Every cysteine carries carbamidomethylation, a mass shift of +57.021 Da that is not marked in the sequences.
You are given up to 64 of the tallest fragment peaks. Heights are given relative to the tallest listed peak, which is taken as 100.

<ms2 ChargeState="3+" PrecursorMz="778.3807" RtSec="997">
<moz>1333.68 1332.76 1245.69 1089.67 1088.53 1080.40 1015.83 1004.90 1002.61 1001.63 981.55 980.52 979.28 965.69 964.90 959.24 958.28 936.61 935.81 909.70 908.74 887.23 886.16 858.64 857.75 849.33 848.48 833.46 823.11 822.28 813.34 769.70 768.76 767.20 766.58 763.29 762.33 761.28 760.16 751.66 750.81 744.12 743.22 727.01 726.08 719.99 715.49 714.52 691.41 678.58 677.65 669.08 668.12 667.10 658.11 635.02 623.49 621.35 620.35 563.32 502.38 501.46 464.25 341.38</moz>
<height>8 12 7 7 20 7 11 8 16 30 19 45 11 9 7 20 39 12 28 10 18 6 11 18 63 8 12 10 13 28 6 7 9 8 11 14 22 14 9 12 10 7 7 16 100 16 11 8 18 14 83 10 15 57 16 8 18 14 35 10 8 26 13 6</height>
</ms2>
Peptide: ASPYPQHAGAPPASPAAAAGVSSDR [99%]
PTMs: none
Calculated mass: 2332.1196 Da
Share of listed intensity explained: 69%
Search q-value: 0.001
From protein: Uncharacterized protein (LINJ_08_0630, A4HTL0)
Observed mass: 2332.120 Da
Peak identities: 464.25 y4 | 501.46 y11++ | 563.32 y5 | 620.35 y6 | 621.35 y6 13C | 623.49 b13++ | 658.11 b14-H2O++ | 667.10 b14++ | 677.65 y15++ | 691.41 y7 | 715.49 b15++ | 726.08 y23+++ | 750.81 b16++ | 762.33 y8 | 763.29 y8 13C | 822.28 b18++ | 833.46 y9 | 848.48 b19-H2O++ | 857.75 b19++ | 886.16 b20++ | 935.81 b21++ | 958.28 y21++ | 979.28 b22++ | 980.52 b10 | 981.55 b10 13C | 1001.63 y11 | 1002.61 y11 13C | 1080.40 b24++ | 1245.69 b13 | 1332.76 b14 | 1333.68 b14 13C

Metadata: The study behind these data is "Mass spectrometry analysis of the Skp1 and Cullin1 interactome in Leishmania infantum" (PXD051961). Sample organism: Leishmania infantum. enzyme=trypsin. The instrument was LTQ Orbitrap Velos, and the fragmentation method was CID. Fragment tolerance: 0.5 m/z.